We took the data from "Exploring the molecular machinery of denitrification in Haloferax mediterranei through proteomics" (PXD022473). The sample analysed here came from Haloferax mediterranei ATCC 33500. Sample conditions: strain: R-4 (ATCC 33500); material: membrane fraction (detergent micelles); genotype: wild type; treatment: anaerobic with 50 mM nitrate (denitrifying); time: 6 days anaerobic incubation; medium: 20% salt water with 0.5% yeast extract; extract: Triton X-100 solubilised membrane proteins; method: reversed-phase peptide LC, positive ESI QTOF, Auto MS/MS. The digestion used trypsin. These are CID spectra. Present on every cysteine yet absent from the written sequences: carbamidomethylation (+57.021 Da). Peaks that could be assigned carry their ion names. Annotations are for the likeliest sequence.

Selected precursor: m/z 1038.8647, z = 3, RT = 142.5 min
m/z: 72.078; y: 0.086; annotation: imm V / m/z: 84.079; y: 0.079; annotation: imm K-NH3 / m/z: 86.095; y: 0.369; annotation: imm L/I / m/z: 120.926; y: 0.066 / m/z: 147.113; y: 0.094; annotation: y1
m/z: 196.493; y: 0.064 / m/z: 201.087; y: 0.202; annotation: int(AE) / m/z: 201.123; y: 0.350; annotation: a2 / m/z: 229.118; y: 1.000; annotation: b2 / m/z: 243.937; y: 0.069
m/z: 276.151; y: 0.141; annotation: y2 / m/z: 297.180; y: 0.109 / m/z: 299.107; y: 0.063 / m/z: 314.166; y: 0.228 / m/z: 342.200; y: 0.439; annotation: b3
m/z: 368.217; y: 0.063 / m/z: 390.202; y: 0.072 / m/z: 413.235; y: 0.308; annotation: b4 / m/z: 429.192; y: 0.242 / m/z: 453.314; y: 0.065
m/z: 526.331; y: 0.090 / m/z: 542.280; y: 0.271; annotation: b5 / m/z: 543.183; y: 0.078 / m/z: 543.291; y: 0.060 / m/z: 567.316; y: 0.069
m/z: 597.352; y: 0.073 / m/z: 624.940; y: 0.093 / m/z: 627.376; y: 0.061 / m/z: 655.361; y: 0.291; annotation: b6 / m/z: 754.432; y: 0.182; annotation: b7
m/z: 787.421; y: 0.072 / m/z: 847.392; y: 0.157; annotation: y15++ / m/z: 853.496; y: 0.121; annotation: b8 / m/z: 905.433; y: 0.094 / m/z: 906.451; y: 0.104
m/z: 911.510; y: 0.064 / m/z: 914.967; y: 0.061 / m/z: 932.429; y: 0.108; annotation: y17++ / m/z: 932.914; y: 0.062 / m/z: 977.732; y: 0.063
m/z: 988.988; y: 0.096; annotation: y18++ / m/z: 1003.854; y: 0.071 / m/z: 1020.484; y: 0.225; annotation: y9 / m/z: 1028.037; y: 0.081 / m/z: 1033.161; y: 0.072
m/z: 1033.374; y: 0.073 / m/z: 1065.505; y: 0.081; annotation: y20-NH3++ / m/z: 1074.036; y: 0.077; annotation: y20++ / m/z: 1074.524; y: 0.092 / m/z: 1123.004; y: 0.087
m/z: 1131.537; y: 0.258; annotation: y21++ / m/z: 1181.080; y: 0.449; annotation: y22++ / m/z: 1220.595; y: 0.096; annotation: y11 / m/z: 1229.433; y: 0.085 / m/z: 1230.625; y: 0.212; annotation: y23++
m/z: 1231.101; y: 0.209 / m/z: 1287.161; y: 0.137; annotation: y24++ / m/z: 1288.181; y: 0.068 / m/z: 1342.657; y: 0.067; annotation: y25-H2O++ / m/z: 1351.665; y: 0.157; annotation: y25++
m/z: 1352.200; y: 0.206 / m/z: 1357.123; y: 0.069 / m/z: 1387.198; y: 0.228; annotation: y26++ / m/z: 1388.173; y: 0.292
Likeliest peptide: DLLAELVVDAVLAVKDDDSIDTDNVSIEK (prob. 99%)
Mods: none
Elemental formula: C134H224N32O52
Calculated monoisotopic mass: 3113.5867 Da
Mass error: -4.6 ppm
Residues the ladder does not order: D1-L2, A10-V11, A13-V14, K15-D18, S19-I20, D21-I27